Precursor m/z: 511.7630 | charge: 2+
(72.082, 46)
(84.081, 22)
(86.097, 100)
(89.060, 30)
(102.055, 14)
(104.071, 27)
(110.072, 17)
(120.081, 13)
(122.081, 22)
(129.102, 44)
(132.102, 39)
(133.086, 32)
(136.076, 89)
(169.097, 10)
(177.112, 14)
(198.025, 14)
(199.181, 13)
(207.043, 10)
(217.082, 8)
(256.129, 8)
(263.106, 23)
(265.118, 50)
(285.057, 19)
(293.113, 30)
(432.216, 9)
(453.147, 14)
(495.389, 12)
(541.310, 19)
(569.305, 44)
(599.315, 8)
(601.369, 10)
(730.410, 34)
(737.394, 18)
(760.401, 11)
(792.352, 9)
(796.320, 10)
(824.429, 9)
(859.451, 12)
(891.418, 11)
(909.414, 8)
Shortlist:
#1 YEEAKGNVL - 99%
Calculated mass: 1021.5080 Da | Explained intensity: 50% | Bonds covered: 5 of 8 | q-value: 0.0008 | Neutral mass: 1021.511 Da | Order taken from the database: A4-N7
Ions assigned:
(72.082, 46) = immonium V
(84.081, 22) = immonium K-NH3
(86.097, 100) = immonium L/I
(89.060, 30) = unassigned
(102.055, 14) = immonium E
(104.071, 27) = unassigned
(110.072, 17) = unassigned
(120.081, 13) = unassigned
(122.081, 22) = unassigned
(129.102, 44) = unassigned
(132.102, 39) = y1
(133.086, 32) = unassigned
(136.076, 89) = immonium Y
(169.097, 10) = unassigned
(177.112, 14) = unassigned
(198.025, 14) = unassigned
(199.181, 13) = unassigned
(207.043, 10) = unassigned
(217.082, 8) = unassigned
(256.129, 8) = unassigned
(263.106, 23) = unassigned
(265.118, 50) = a2
(285.057, 19) = unassigned
(293.113, 30) = b2
(432.216, 9) = unassigned
(453.147, 14) = unassigned
(495.389, 12) = unassigned
(541.310, 19) = unassigned
(569.305, 44) = unassigned
(599.315, 8) = unassigned
(601.369, 10) = y6
(730.410, 34) = y7
(737.394, 18) = unassigned
(760.401, 11) = unassigned
(792.352, 9) = b7
(796.320, 10) = unassigned
(824.429, 9) = unassigned
(859.451, 12) = y8
(891.418, 11) = b8
(909.414, 8) = unassigned

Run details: In terms of species, the sample is from Homo sapiens. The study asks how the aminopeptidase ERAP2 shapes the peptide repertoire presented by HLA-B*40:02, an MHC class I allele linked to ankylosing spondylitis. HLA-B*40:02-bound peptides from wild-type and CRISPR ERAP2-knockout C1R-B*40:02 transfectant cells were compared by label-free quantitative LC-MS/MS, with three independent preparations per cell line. HLA class I peptides immunopurified from 1x10^9 cells with W6/32 antibody, eluted with 1% TFA, 5 kDa filtered; Reprosil C18-Aqua capillary column, 180 min 7-40% acetonitrile gradient, Q Exactive Plus data-dependent MS/MS. No protease digestion was performed before the peptides were measured. Method used for fragmentation: HCD.